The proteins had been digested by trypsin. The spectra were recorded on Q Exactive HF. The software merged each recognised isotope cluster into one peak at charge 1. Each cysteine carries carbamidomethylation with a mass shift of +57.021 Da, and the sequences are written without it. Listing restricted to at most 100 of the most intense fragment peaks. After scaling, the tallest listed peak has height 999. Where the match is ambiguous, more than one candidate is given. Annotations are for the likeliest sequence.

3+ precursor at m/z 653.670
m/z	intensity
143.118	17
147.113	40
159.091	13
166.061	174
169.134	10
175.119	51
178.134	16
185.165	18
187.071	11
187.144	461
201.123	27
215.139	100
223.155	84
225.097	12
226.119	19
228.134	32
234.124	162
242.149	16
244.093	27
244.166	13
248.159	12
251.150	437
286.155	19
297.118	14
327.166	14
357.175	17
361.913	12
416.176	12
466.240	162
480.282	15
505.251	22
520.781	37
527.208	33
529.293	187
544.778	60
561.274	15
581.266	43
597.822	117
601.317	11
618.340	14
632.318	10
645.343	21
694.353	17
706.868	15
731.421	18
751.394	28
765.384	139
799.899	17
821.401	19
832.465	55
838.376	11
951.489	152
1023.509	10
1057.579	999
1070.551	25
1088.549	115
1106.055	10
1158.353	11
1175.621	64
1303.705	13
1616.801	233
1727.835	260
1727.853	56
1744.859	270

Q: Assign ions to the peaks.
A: 187.14 is a2; 251.15 is int LH; 1744.86 is y16; 1727.84 is y16-NH3; 1616.80 is y15; 466.24 is y4; 951.49 is y9; 765.38 is y7; 1088.55 is y10; 215.14 is b2; 223.16 is int LH-CO; 544.78 is y10^2+; 175.12 is y1; 581.27 is y5; 751.39 is y14^2+; 244.09 is int QD; 694.35 is y6; 357.18 is int LQD; 799.90 is y15-H2O^2+; 242.15 is int LQ; 706.87 is y13-H2O^2+; 416.18 is int DAQT; 225.10 is int HS; 601.32 is y11^2+; 187.07 is int DA

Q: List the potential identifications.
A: TLQDAQTLHSVAIDSGFR (very high, 99%)

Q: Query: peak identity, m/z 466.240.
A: m/z 466.240: y4, the last 4 residues (SGFR), charge 1+.

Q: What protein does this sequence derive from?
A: tRNA wybutosine-synthesizing protein 3 homolog (Tyw3, Q8BSA9), residues 111 to 128.

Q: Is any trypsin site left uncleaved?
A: None present.